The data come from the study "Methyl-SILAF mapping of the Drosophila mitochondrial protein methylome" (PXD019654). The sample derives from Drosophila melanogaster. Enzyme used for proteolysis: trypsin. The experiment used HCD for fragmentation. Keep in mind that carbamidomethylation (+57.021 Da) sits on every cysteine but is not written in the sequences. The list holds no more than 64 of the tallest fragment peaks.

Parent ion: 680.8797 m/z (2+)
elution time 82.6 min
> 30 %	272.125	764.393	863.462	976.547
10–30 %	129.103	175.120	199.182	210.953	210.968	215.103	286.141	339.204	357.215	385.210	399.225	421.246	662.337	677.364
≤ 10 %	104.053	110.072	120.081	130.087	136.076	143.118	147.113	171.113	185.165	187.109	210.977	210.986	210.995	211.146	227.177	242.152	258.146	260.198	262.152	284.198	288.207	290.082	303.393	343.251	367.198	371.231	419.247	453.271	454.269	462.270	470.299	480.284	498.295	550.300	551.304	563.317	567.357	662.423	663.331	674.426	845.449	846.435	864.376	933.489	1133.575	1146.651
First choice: VDGLIVSNTTVSR
Confidence: 99%
Mods: none | Explained intensity: 68% | Bond coverage: 10 of 12 | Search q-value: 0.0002 | From protein: Dihydroorotate dehydrogenase (quinone), mitochondrial (Dhod, P32748) | Measured neutral mass: 1359.745 Da
Assigned peaks:
143.12	internal GL-28
171.11	internal GL
175.12	y1
187.11	a2
199.18	internal LI-28
215.10	b2
227.18	internal LI
262.15	y2
272.13	b3
284.20	internal GLI
286.14	internal DGL
357.22	a4
367.20	b4-18
385.21	b4
399.23	internal DGLI
462.27	y4
470.30	a5
480.28	b5-18
498.30	b5
563.32	y5
677.36	y6
764.39	y7
845.45	y8-18
846.44	y8-17
863.46	y8
976.55	y9
1146.65	y11